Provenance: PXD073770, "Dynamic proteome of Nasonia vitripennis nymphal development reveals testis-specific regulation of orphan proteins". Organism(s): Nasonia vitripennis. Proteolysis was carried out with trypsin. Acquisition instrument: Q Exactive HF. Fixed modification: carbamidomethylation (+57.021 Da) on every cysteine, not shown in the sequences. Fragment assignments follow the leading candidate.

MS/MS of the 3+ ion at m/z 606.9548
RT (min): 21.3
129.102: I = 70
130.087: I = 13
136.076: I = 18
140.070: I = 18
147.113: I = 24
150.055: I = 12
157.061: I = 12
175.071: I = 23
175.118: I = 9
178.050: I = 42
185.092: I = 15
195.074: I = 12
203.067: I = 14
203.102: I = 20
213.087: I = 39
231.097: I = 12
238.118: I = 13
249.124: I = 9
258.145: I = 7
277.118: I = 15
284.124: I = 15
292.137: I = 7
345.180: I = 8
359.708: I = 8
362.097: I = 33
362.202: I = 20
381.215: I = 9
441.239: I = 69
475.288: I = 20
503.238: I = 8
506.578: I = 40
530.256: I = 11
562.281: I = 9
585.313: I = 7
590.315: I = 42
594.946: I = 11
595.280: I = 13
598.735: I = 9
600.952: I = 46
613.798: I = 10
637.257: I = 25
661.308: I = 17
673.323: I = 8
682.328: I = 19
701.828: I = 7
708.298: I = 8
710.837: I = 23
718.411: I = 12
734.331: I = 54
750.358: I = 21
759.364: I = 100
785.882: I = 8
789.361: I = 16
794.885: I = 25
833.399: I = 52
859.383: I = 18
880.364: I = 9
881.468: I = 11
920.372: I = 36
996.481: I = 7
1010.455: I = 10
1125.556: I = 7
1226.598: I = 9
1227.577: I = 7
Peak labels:
  759.364 y13^2+
  129.102 y1-18
  441.239 y7^2+
  600.952 prec-18^3+
  590.315 y5
  506.578 y13^3+
  213.087 b2-18
  920.372 b9-18
  637.257 internal PGHTED
  794.885 y14^2+
  147.113 y1
  710.837 y12^2+
  750.358 y13-18^2+
  475.288 y4
  362.202 y3
  203.102 a2
  682.328 y11^2+
  136.076 immonium Y
  284.124 b3-18
  130.087 y1-17
  718.411 y6
  231.097 b2
  881.468 y7
  530.256 y14^3+
  613.798 y10^2+
  1226.598 y10
  673.323 y11-18^2+
  359.708 y6^2+
  785.882 y14-18^2+
  345.180 y3-17
  258.145 y2-17
  701.828 y12-18^2+
Sequence: ETAPGHTEDYKDLSQK
Reliability: secure
PTMs: none
Molecular formula: C77H119N21O30
Precursor mass error: -0.3 ppm
Matched intensity: 61%
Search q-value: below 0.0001
Precursor neutral mass: 1817.843 Da